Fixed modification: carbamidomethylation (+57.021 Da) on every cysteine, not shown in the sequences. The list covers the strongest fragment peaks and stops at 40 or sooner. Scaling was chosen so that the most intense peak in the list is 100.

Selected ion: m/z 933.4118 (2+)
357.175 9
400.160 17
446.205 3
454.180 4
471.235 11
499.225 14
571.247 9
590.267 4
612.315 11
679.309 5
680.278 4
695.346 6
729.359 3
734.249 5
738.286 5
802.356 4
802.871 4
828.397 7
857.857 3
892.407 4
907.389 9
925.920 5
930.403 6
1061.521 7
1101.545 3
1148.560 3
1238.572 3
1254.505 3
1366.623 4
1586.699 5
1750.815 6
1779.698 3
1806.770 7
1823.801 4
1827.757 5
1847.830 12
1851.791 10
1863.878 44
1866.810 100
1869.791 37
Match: FDHVITN[Deamidated]MNNN[Deamidated]YEPR (low, 45%); alternatively FDHVITN[Deamidated]MNN[Deamidated]NYEPR (very low, 5%); alternatively another sequence or form (low, 50%)
Same sequence; the site is what is uncertain.
Observed mass: 1864.809 Da
Ion assignments, assuming the first:
400.160,b3
499.225,b4
612.315,b5
471.235,a4
907.389,y7
828.397,b7
695.346,b6-H2O
679.309,y5
1586.699,y13-NH3
802.356,y13^2+
1254.505,y10

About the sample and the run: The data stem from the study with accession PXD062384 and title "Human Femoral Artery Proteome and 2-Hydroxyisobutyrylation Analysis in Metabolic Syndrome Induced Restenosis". The sample under study is from Homo sapiens. Digestion enzyme: trypsin. Instrument used: timsTOF Pro. Note that fragments of known charge are reported as if singly charged.